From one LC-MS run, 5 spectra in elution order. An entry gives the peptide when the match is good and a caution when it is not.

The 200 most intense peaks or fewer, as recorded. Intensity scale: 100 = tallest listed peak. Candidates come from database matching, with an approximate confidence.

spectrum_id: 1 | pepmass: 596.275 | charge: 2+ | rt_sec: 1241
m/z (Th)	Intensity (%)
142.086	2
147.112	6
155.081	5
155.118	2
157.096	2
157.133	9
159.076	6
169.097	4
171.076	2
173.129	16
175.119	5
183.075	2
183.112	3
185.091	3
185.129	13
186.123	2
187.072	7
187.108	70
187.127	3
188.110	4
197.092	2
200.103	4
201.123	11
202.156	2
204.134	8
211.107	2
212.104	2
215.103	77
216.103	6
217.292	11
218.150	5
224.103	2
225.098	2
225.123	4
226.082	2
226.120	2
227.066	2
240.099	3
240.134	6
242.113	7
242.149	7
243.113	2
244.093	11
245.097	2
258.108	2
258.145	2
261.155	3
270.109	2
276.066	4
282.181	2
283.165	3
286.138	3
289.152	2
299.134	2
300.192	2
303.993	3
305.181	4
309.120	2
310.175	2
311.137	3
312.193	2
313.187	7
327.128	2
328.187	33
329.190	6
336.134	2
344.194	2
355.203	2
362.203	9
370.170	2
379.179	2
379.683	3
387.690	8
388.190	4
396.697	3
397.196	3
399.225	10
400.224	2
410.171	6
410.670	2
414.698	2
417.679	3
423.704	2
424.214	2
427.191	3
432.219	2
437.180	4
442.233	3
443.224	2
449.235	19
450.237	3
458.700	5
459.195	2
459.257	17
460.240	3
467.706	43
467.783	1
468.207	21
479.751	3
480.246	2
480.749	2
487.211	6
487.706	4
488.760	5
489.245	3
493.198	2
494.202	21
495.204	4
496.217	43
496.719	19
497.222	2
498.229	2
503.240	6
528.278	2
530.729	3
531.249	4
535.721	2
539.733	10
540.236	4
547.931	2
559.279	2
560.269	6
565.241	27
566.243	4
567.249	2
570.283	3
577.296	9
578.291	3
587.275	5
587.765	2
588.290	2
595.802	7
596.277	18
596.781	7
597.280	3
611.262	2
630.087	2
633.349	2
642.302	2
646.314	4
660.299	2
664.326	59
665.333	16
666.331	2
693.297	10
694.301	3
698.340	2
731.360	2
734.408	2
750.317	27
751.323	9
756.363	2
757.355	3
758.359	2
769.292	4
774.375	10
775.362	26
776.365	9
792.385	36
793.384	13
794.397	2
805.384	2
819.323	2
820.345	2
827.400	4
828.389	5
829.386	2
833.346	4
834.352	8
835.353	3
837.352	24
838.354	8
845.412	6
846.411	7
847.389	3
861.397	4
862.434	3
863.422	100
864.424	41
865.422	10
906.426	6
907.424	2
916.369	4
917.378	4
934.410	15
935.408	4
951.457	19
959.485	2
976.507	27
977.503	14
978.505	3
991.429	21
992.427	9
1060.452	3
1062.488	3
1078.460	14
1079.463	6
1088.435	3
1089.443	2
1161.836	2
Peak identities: none
Plausible peptides: no peptide assigned
Observed mass: 1190.535 Da

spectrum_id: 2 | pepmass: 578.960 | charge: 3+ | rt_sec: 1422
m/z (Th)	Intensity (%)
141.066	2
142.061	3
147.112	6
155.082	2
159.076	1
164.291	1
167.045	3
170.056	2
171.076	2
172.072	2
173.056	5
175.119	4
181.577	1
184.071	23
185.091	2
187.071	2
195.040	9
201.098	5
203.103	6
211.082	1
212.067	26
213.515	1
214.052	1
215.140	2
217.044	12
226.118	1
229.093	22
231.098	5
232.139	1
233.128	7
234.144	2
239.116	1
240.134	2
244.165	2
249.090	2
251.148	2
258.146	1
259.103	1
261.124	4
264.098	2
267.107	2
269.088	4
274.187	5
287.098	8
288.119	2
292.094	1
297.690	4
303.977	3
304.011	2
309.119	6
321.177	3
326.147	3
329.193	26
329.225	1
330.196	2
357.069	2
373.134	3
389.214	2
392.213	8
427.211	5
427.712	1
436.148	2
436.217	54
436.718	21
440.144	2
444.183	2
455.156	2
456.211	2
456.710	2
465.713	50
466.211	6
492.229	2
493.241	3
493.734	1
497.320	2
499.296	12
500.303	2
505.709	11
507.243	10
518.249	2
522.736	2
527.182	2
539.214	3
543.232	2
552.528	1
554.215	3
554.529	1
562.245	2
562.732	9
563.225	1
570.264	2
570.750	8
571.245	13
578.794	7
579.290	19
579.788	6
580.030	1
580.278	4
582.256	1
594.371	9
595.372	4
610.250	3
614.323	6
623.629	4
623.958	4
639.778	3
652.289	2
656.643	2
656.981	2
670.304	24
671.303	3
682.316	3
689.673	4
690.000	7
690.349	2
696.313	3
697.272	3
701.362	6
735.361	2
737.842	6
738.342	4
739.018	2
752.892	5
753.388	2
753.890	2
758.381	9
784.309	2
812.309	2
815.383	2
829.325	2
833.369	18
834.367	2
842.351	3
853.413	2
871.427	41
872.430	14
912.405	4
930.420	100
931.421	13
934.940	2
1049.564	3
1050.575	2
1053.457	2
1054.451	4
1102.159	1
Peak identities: 147.11 = y1, 497.32 = y4, 594.37 = y5, 297.69 = y5^2, 752.89 = y15^2, 231.10 = b2, 288.12 = b3, 456.21 = b5, 203.10 = a2, 595.37 = y5 isotope, 753.39 = y15^2 isotope, 753.89 = y15^2 2nd isotope
Plausible peptides: {"TEGPAETPGEATPPPRK": 0.45}
Observed mass: 1733.858 Da

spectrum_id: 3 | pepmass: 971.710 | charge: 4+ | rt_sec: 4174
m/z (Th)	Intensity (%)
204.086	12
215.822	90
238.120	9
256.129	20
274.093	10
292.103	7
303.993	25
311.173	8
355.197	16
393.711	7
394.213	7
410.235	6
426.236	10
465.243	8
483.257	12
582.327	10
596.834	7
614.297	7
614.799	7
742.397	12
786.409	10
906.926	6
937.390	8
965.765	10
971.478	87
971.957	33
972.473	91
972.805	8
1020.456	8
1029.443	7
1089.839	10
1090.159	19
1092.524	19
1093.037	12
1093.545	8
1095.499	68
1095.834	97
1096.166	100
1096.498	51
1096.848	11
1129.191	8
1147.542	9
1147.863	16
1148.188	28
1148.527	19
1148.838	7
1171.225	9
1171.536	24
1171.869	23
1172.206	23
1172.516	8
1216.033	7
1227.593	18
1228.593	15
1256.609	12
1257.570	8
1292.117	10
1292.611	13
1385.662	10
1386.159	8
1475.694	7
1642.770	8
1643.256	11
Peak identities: 786.41 = y7, 393.71 = y7^2, 1227.59 = y11, 614.30 = y11^2, 1475.69 = y13, 1092.52 = y19^2, 1256.61 = y22^2, 1292.12 = y23^2, 256.13 = b3-H2O, 355.20 = b4-H2O, 426.24 = b5-H2O, 483.26 = b6-H2O, 582.33 = b7-H2O, 1095.50 = b20-H2O^2, 394.21 = y7^2 isotope, 614.80 = y11^2 isotope, 1228.59 = y11 isotope, 1292.61 = y23^2 isotope
Plausible peptides: {"ATTVAGVPC(+57.02)QEWAAQEPHHHSIFTPETNPQSGLER at M+1": 0.40, "ATTVAGVPC(+57.02)Q(+0.98)EWAAQEPHHHSIFTPETNPQSGLER": 0.15}
Either deamidation, or the instrument picked a heavier isotope.
Observed mass: 3882.811 Da (M+1 peak)

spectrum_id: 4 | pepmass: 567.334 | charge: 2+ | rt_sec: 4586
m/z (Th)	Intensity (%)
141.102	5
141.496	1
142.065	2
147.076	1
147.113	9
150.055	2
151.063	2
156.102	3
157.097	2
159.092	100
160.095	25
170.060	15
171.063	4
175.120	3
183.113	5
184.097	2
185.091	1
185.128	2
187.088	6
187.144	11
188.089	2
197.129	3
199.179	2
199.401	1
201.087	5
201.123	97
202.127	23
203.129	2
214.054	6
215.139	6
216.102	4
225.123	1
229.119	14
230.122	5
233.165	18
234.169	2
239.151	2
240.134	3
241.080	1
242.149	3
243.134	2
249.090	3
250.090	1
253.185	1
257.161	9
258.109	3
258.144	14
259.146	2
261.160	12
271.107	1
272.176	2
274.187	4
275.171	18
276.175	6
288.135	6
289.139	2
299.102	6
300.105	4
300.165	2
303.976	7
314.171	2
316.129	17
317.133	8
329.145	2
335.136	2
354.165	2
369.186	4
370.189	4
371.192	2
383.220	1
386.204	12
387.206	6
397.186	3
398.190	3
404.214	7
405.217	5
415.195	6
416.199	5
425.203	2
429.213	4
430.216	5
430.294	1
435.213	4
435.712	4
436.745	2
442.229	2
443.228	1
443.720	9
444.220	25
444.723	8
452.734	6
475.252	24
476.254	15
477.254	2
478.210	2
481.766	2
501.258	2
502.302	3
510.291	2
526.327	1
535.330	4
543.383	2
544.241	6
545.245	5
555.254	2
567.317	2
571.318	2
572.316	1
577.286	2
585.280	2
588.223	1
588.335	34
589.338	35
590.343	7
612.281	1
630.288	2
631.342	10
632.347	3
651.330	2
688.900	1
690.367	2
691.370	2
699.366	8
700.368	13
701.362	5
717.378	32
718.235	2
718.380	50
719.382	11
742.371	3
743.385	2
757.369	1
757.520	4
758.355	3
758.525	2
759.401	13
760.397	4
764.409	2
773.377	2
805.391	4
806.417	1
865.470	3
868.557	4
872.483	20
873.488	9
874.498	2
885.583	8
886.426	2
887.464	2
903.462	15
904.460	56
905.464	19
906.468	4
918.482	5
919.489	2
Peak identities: 147.11 = y1, 475.25 = y4, 631.34 = y5, 759.40 = y6, 510.29 = y8^2, 261.16 = b2, 502.30 = b4, 872.48 = b7, 436.75 = b7^2, 742.37 = y6-NH3, 233.17 = a2, 234.17 = a2 isotope, 476.25 = y4 isotope, 477.25 = y4 2nd isotope, 632.35 = y5 isotope, 760.40 = y6 isotope, 873.49 = b7 isotope, 874.50 = b7 2nd isotope
Plausible peptides: {"LFLQRDVNK at M+1": 0.30}
Observed mass: 1132.653 Da (M+1 peak)

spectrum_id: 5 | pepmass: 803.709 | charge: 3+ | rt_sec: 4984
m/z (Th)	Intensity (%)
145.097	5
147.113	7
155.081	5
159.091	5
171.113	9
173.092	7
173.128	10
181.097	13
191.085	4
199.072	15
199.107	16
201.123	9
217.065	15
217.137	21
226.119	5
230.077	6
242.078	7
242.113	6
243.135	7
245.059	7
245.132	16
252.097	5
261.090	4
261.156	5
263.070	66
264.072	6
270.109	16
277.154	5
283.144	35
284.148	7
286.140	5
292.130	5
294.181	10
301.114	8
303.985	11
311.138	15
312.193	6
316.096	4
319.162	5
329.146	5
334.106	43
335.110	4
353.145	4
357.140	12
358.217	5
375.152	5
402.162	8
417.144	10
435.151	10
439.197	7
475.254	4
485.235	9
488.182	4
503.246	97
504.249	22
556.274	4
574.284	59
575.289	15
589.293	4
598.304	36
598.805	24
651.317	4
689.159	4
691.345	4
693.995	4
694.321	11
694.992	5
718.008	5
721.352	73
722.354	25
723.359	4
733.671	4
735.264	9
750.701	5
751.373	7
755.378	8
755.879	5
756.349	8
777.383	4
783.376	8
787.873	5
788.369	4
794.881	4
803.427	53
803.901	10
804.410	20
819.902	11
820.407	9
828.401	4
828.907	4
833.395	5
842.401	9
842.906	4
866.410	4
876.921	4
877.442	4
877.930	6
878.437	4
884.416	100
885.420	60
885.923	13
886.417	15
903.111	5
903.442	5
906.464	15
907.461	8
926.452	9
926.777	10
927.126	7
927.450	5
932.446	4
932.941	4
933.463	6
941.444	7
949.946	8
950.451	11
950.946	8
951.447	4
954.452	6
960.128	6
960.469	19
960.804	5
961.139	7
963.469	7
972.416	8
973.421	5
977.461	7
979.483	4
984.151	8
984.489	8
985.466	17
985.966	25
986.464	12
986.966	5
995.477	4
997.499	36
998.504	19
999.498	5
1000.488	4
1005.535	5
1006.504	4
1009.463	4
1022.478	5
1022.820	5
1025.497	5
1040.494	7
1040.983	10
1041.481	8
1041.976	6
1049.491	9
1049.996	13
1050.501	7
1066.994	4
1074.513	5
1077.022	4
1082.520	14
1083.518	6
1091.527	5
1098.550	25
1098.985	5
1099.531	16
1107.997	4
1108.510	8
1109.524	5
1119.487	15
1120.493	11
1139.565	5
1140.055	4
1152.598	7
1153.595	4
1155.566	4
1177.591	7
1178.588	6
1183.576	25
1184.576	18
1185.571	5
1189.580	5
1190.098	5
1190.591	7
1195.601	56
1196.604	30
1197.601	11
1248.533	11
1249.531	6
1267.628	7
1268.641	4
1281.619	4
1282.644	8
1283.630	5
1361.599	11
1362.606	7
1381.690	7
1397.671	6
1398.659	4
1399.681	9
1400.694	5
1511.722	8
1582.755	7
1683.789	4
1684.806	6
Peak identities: 147.11 = y1, 906.46 = y8, 1005.54 = y9, 1152.60 = y10, 1267.63 = y11, 755.38 = y13^2, 819.90 = y14^2, 949.95 = y16^2, 985.47 = y17^2, 1049.49 = y18^2, 311.14 = b2, 439.20 = b3, 1040.49 = y18-H2O^2, 1040.98 = y18-NH3^2, 283.14 = a2, 284.15 = a2 isotope, 755.88 = y13^2 isotope, 820.41 = y14^2 isotope, 907.46 = y8 isotope, 950.45 = y16^2 isotope, 950.95 = y16^2 2nd isotope, 951.45 = y16^2 3rd isotope, 985.97 = y17^2 isotope, 986.46 = y17^2 2nd isotope, 986.97 = y17^2 3rd isotope, 1041.48 = y18-NH3^2 isotope, 1041.98 = y18-NH3^2 2nd isotope, 1050.00 = y18^2 isotope, 1050.50 = y18^2 2nd isotope, 1153.60 = y10 isotope, 1268.64 = y11 isotope
Plausible peptides: {"FYQAEMEELDFVSATEQSRK at M+1": 0.90}
Bonds covered: 10 of 19 | Taxon: Bos taurus | Observed mass: 2408.105 Da (M+1 peak)

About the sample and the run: Taxonomy: Bos taurus. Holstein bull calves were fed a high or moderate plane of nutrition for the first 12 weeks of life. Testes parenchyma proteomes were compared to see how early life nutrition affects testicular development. Sample details: material: testes parenchyma. Proteins were proteolysed with trypsin. How were the spectra acquired? On Q Exactive, using HCD.